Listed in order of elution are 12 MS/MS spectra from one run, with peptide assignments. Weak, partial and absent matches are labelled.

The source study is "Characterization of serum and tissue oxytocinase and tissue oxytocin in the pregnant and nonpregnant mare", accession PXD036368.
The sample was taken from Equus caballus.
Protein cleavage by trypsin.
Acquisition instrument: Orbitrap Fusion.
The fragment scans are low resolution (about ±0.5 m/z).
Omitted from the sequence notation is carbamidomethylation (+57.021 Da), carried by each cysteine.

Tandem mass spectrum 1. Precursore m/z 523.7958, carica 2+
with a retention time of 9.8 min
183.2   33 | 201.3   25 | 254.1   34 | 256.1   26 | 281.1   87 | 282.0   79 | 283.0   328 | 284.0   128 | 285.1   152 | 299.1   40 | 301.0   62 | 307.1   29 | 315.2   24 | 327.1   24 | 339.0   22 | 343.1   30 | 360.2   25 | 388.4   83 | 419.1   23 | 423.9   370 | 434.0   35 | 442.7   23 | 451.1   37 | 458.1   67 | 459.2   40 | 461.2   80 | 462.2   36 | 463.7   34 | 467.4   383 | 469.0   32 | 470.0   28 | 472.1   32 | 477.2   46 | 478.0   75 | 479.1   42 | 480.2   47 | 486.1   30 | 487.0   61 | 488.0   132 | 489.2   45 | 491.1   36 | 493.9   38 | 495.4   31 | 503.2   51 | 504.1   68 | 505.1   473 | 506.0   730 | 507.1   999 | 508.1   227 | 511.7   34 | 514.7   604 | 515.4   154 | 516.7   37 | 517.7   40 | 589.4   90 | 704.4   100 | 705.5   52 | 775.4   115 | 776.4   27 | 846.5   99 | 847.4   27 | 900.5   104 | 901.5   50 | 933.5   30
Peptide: ISAVSTANGVK
Reliability: 0.80
What each peak is: 183.2 = b2-H2O, 201.3 = b2, 254.1 = b3-H2O, 285.1 = y3-H2O, 388.4 = y8++, 423.9 = y9++, 467.4 = y10++, 514.7 = parent-H2O++, 589.4 = y6, 775.4 = y8, 776.4 = y8 iso1, 846.5 = y9, 847.4 = y9 iso1, 900.5 = b10, 901.5 = b10 iso1, 933.5 = y10

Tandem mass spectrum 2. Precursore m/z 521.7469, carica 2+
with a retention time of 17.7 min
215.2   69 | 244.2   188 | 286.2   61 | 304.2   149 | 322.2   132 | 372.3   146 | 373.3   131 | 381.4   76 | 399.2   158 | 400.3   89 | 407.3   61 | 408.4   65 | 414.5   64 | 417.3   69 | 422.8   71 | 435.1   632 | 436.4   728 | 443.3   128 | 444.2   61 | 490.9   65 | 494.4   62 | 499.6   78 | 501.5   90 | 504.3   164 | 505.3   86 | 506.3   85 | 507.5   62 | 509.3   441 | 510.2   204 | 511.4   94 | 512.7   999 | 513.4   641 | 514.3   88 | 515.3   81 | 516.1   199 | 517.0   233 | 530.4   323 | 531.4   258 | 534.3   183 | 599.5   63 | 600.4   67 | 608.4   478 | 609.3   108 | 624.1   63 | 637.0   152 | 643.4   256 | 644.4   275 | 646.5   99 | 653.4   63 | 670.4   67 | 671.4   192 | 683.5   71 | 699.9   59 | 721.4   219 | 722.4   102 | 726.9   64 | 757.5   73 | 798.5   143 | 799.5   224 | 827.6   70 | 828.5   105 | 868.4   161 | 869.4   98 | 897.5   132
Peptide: SSFLVDCSK
Reliability: 0.60
What each peak is: 304.2 = b3-H2O, 322.2 = b3, 407.3 = a4, 417.3 = b4-H2O, 435.1 = b4 or y7++, 509.3 = y4, 510.2 = y4 iso1, 512.7 = parent-H2O++, 534.3 = b5, 608.4 = y5, 609.3 = y5 iso1, 721.4 = y6, 722.4 = y6 iso1, 868.4 = y7, 869.4 = y7 iso1

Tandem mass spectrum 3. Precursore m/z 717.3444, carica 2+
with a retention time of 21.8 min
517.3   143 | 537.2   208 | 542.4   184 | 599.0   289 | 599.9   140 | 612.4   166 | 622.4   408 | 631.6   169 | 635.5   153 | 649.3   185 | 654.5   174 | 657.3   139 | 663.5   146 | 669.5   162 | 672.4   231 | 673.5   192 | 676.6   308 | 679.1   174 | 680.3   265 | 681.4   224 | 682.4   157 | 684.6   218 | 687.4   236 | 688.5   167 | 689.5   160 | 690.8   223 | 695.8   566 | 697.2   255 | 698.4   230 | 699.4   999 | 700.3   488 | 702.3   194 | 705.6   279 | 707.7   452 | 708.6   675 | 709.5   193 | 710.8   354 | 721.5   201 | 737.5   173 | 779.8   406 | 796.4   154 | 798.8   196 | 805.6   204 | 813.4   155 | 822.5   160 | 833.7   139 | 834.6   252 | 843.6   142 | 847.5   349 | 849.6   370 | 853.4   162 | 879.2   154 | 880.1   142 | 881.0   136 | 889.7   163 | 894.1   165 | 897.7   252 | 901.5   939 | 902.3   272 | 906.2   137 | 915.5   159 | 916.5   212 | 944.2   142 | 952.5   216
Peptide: not identified

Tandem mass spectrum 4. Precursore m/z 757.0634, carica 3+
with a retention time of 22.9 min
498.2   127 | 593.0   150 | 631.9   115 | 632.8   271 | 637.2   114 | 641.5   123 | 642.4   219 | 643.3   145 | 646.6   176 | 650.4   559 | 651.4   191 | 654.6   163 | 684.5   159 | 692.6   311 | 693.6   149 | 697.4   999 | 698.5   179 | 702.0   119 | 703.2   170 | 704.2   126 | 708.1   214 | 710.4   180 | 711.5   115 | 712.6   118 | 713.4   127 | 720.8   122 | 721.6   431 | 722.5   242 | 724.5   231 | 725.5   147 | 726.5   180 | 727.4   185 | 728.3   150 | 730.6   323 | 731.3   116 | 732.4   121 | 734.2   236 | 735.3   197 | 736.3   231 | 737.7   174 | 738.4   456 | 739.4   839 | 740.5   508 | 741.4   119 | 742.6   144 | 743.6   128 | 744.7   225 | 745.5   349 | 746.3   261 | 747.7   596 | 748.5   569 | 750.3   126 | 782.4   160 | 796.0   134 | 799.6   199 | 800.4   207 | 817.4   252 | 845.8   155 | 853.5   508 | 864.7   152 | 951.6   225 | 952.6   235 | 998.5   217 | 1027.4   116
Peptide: unidentified

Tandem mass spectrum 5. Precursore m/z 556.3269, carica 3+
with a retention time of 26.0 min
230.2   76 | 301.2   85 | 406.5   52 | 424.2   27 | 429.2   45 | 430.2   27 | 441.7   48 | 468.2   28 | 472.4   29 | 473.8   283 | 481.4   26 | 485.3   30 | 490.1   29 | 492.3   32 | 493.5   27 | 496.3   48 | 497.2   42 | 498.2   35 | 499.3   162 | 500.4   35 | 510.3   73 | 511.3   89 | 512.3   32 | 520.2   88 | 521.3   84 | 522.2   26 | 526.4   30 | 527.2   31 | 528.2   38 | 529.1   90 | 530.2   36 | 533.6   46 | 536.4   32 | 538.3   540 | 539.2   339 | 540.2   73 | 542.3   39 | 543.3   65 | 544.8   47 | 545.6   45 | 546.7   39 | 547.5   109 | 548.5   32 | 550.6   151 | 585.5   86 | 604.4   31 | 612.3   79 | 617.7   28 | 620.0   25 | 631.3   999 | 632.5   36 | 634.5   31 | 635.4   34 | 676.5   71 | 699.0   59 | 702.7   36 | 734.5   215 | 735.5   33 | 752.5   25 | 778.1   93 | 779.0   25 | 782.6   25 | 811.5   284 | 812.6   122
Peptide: unassigned

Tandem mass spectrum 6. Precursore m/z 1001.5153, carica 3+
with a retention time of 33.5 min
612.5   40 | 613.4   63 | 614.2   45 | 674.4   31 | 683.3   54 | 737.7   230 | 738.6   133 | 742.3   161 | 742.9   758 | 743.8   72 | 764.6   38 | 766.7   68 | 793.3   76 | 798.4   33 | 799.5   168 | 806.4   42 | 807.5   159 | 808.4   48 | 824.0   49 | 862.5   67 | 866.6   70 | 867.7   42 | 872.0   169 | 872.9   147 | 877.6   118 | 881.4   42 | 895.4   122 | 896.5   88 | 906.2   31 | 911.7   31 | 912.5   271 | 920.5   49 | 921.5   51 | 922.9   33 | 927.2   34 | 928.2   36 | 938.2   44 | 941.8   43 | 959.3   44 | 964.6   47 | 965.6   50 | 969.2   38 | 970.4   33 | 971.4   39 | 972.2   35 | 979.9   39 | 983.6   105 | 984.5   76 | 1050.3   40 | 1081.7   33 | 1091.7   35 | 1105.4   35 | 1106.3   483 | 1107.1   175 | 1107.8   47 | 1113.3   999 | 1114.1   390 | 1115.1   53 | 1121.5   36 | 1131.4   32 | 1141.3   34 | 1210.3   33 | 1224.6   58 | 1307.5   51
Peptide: no reliable match

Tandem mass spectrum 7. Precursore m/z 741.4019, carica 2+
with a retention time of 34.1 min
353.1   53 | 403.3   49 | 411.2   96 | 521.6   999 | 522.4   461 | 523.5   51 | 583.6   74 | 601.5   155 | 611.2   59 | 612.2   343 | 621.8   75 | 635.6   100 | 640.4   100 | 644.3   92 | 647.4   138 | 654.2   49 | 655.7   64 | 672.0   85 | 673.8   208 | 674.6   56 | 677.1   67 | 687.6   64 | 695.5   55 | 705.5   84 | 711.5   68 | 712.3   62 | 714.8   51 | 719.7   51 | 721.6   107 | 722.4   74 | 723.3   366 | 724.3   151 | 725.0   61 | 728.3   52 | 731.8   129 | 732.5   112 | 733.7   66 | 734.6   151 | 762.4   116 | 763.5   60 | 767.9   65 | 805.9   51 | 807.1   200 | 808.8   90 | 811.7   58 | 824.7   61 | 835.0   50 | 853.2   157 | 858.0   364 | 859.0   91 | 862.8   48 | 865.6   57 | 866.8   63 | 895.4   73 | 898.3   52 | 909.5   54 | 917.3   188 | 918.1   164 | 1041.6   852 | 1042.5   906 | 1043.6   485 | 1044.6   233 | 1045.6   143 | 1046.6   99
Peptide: none found

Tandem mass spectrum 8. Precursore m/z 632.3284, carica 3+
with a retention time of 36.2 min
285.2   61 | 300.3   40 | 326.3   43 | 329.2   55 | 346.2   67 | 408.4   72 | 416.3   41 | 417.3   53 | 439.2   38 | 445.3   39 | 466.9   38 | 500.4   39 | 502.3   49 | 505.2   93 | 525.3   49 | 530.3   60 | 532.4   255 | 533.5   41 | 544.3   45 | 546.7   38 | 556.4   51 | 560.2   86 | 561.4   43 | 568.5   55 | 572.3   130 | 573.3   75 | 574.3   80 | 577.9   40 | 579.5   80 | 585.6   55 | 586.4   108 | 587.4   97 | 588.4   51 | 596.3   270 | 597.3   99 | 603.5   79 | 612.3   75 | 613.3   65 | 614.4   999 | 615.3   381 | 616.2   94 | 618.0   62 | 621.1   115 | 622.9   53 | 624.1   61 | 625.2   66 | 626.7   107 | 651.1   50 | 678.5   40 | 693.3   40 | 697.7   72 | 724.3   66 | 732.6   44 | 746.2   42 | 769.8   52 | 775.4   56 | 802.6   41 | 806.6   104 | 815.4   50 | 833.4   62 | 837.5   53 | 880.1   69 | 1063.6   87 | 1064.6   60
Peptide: none found

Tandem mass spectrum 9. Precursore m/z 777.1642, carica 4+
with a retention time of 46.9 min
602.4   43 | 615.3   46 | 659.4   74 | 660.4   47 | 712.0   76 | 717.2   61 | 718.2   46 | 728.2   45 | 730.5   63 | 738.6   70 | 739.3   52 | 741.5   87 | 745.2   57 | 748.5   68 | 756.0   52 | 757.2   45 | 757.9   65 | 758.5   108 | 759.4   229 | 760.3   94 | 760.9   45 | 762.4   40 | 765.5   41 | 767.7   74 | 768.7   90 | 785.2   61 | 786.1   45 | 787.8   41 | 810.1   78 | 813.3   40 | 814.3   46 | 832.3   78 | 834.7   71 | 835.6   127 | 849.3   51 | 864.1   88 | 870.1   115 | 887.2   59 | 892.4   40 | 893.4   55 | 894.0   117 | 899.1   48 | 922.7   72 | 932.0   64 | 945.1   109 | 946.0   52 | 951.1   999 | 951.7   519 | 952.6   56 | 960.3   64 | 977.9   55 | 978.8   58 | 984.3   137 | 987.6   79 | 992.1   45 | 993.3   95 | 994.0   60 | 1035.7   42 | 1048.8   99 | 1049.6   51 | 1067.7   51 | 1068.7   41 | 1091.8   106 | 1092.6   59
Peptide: no peptide assigned

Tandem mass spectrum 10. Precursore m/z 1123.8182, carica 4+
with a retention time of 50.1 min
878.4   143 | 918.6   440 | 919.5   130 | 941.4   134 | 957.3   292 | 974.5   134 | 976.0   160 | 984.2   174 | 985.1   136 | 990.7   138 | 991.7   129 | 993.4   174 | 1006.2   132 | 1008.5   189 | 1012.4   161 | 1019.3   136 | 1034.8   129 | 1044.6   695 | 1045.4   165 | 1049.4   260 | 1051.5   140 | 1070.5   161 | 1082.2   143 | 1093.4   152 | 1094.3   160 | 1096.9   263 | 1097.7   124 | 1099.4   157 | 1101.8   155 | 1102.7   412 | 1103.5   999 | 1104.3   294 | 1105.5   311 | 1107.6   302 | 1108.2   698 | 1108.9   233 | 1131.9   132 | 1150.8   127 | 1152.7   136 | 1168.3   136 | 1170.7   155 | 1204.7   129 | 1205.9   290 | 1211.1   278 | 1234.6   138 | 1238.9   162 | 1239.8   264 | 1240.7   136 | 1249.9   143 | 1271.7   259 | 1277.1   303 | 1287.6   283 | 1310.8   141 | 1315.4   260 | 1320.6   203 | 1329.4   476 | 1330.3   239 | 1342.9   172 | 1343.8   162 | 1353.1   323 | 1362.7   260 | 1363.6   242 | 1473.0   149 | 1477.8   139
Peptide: none found

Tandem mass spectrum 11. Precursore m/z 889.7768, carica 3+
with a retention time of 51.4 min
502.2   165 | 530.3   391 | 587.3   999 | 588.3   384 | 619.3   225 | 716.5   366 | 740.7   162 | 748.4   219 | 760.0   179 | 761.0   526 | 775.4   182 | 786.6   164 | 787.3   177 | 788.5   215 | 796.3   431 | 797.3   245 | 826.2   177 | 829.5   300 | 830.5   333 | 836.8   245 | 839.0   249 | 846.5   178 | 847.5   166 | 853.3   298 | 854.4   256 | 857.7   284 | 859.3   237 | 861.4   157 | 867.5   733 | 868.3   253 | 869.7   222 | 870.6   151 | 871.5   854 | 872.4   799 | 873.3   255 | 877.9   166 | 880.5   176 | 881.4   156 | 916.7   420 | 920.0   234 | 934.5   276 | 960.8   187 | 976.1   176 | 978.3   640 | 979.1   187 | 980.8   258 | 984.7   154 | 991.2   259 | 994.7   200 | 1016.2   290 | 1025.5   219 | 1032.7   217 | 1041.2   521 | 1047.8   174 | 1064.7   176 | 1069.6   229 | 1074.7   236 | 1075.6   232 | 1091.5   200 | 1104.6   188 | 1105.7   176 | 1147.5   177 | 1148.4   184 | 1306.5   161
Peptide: SADFVVESVGSEVGSLGFAIEGPSQAK
Reliability: 0.99
PTMs: none | Precursor mass error: +0.4 ppm | Backbone bonds with an ion: 10 of 26 | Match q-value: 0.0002 | Order not shown by the fragments: S1-V5, S8-V9, S11-L16, G17-A19, P23-K27
What each peak is: 502.2 = b5-H2O, 530.3 = y5, 587.3 = y6, 588.3 = y6 iso1, 619.3 = b6, 716.5 = y7, 748.4 = b7, 829.5 = y8, 839.0 = y17++, 867.5 = y18++, 920.0 = b19++, 934.5 = b9, 960.8 = y20++, 1041.2 = b21++, 1069.6 = b22++, 1074.7 = y22++, 1104.6 = y11

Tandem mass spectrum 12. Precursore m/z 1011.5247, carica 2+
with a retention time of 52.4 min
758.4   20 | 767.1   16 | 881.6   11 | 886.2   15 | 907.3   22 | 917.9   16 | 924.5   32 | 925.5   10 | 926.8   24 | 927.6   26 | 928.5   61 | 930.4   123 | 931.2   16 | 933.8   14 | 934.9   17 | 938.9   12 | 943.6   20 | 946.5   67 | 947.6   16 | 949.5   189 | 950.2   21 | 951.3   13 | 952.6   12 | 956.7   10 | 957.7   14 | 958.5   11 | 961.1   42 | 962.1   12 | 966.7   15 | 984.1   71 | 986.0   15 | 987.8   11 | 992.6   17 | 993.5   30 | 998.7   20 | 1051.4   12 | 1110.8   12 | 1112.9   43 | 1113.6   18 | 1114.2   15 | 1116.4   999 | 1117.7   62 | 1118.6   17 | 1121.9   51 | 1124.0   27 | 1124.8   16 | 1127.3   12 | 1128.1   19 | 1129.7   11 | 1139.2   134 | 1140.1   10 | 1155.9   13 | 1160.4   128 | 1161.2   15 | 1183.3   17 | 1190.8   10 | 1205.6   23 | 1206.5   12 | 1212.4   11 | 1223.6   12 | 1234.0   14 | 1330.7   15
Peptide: not identified